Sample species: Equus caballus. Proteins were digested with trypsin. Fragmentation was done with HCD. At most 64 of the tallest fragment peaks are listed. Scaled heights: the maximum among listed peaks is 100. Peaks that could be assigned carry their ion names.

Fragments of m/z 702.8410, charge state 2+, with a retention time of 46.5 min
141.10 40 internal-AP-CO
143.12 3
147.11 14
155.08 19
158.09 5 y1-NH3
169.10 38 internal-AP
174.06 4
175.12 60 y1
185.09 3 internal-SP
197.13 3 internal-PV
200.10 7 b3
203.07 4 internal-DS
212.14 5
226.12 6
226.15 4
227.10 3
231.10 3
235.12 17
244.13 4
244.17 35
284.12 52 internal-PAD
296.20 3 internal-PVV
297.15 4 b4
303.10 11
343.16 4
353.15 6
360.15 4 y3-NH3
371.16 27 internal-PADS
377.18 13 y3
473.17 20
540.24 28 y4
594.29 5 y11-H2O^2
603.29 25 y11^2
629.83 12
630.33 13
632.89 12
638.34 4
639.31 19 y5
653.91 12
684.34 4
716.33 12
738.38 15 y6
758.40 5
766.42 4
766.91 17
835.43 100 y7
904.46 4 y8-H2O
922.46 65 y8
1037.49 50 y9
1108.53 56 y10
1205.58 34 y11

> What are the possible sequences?
GAAPADSPVVYSDR, very high

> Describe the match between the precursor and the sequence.
The m/z should be 702.8413 in theory, so the error is -0.5 ppm.